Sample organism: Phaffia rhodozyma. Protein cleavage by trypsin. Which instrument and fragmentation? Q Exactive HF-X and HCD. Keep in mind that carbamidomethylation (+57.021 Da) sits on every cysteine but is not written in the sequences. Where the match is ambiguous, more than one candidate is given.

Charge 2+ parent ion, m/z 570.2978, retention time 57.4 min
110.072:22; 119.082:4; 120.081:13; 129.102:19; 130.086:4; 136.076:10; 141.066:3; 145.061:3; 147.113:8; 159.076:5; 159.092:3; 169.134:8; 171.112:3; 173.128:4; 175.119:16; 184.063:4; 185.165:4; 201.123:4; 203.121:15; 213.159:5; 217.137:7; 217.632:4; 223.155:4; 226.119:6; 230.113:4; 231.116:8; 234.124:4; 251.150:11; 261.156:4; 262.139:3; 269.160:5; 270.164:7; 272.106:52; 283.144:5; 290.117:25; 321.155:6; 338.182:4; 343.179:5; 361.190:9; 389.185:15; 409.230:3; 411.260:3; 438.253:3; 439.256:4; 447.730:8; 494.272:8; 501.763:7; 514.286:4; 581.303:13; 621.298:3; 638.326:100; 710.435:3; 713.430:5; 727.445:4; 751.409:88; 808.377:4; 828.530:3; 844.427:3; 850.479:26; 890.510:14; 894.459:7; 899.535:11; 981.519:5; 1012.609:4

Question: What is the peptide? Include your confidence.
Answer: GTMVLGSGVYR
Confidence: confident

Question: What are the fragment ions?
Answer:
mz,ion
136.076,Y immonium
141.066,b2-H2O
145.061,internal GS
159.076,b2
171.112,internal LG
175.119,y1
185.165,internal VL-CO
203.121,internal MV-CO
213.159,internal VL
231.116,internal MV
272.106,b3-H2O
290.117,b3
321.155,y2-NH3
338.182,y2
361.190,a4
389.185,b4
494.272,y4
581.303,y5
621.298,y6-NH3
638.326,y6
751.409,y7
850.479,y8
981.519,y9

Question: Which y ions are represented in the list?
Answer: y1, y2, y4, y5, y6, y7, y8 and y9.